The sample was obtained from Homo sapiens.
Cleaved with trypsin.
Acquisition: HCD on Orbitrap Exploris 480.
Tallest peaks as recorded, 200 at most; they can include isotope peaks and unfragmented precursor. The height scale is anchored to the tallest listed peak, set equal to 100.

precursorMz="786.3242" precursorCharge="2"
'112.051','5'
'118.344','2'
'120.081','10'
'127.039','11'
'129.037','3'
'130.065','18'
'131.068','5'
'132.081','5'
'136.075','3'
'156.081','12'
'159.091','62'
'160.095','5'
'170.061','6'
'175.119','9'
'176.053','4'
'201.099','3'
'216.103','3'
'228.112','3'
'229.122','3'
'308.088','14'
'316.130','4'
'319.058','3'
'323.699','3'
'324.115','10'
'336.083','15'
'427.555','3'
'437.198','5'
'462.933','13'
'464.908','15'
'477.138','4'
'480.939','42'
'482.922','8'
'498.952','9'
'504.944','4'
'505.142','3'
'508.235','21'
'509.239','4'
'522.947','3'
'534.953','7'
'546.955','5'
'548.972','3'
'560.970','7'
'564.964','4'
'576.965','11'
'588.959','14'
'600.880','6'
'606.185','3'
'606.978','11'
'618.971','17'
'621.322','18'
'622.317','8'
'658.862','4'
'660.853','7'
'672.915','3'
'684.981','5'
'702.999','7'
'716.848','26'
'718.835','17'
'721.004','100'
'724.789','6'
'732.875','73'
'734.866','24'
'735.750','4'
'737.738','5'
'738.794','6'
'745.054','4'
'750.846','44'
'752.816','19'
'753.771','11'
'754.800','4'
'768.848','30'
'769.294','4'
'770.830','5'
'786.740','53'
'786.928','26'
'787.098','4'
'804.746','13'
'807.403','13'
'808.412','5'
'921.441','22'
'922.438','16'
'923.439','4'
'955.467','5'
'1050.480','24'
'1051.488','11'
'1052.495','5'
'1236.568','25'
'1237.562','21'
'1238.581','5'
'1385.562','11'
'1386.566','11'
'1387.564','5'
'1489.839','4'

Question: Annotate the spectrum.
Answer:
ion	m/z
y1	175.119
y2	324.115
y3	437.198
y4	508.235
y5	621.322
y6	807.403
y7	921.441
y8	1050.480
y9	1236.568
y10	1385.562
b2	336.083
a2	308.088
Imm-W	159.091
Imm-W M+1	160.095
y4 M+1	509.239
y6 M+1	808.412
y7 M+1	922.438
y7 M+2	923.439
y8 M+1	1051.488
y8 M+2	1052.495
y9 M+1	1237.562
y10 M+1	1386.566
y10 M+2	1387.564

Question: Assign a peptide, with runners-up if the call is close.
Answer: WC[+45.9877]WENWLAIC[+45.9877]R (almost certain)

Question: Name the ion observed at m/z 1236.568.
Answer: mz=1236.568; ion=y9; description=the last 9 residues (WENWLAICR), charge 1+

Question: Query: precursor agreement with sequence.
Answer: Calculated m/z: 786.3244; error: -0.2 ppm.

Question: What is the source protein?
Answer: LINE-1 retrotransposable element ORF2 protein (O00370), residues 935 to 945.

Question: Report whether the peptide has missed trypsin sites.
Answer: None present.